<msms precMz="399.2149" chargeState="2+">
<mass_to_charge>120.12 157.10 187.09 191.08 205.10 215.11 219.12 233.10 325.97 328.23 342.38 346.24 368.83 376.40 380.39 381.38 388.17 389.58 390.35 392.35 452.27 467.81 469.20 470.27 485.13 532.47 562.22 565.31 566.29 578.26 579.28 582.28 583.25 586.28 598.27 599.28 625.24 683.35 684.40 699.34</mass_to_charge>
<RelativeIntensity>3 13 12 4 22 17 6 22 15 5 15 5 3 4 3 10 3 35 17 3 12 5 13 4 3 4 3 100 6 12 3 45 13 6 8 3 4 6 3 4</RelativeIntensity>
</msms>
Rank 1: TMLASFK 0.90
Formula: C36H60N8O10S | Theoretical neutral mass: 796.4153 Da | Precursor error: -0.1 ppm | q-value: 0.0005 | Precursor neutral mass: 796.415 Da
Fragment ions:
565.31	y5
233.10	b2
205.10	a2
215.11	b2-H2O
452.27	y4
381.38	y3
566.29	y5 13C
328.23	b3-H2O
346.24	b3
120.12	immonium F

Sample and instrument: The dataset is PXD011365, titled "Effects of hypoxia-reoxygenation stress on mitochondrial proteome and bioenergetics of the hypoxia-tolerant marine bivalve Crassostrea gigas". Sample organism: Magallana gigas. Experimental condition: material: gill mitochondria; extract: phosphoprotein-enriched mitochondrial proteins. Protein digestion was performed with trypsin. MS2 resolution: low (0.5 m/z tolerance).